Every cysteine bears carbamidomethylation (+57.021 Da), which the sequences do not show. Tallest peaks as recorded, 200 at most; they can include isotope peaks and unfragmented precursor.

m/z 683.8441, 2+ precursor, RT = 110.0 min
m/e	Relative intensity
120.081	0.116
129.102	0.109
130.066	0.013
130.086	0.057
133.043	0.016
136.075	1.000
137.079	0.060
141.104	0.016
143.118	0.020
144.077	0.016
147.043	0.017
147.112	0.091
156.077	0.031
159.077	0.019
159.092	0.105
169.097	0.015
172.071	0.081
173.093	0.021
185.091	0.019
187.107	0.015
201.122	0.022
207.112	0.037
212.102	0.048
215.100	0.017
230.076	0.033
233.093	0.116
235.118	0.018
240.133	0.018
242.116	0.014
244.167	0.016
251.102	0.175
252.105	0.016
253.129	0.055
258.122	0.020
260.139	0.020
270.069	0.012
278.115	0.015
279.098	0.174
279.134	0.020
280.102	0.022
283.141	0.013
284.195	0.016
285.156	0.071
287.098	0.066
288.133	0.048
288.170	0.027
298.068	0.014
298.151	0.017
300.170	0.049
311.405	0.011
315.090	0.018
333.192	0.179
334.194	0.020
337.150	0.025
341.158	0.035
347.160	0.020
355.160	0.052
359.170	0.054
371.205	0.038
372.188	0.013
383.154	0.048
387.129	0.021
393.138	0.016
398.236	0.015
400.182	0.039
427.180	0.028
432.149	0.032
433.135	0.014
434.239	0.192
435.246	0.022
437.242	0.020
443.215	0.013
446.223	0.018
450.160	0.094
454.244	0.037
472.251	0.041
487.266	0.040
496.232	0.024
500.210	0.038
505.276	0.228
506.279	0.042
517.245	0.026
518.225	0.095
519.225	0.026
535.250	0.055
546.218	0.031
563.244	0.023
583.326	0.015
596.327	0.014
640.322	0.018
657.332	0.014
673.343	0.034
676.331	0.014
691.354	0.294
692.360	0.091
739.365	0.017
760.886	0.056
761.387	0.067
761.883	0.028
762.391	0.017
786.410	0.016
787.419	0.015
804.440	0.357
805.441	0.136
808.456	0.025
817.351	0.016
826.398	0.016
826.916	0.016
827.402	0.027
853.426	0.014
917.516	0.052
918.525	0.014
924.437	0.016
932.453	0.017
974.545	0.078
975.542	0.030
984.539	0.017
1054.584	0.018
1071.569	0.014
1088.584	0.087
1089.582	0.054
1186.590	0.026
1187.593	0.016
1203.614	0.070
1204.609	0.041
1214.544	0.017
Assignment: YDNGIIWATWK - 0.99
Molecular formula: C66H91N15O17; Calculated monoisotopic mass: 1365.6717 Da; Precursor error: +1.4 ppm; Explained intensity: 73%; Backbone bonds with an ion: 10 of 10; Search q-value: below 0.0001; Measured neutral mass: 1365.674 Da; Peptide ends: one end was not made by the enzyme
Explained peaks: 129.102 y1-H2O | 130.086 y1-NH3 | 136.075 Y immonium | 137.079 Y immonium isotope | 144.077 internal-NG-CO | 147.112 y1 | 159.092 W immonium | 172.071 internal-NG | 173.093 internal-AT | 230.076 internal-DN | 251.102 a2 | 252.105 a2 isotope | 258.122 internal-WA | 260.139 internal-TW-CO | 279.098 b2 | 280.102 b2 isotope | 284.195 internal-GII | 285.156 internal-NGI | 287.098 internal-DNG | 288.133 internal-TW | 300.170 internal-IW | 333.192 y2 | 334.194 y2 isotope | 341.158 internal-WAT-H2O | 359.170 internal-WAT | 371.205 internal-IWA | 393.138 b3 | 398.236 internal-NGII | 400.182 internal-DNGI | 432.149 b4-H2O | 433.135 b4-NH3 | 434.239 y3 | 435.246 y3 isotope | 450.160 b4 | 472.251 internal-IWAT | 487.266 y4-H2O | 505.276 y4 | 506.279 y4 isotope | 535.250 a5 | 546.218 b5-NH3 | 563.244 b5 | 673.343 y5-H2O | 676.331 b6 | 691.354 y5 | 692.360 y5 isotope | 804.440 y6 | 805.441 y6 isotope | 917.516 y7 | 918.525 y7 isotope | 974.545 y8 | 975.542 y8 isotope | 1071.569 y9-NH3 | 1088.584 y9 | 1089.582 y9 isotope | 1186.590 y10-NH3 | 1187.593 y10-NH3 isotope | 1203.614 y10 | 1204.609 y10 isotope

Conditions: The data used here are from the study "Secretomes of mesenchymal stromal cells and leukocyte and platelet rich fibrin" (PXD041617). Species of origin: Homo sapiens. Recorded for this sample: material: L-PRF conditioned medium; extract: conditioned medium, 3 kDa ultrafiltration. The proteins had been digested by trypsin. The instrument in this experiment was LTQ Orbitrap Elite; ions were fragmented by HCD.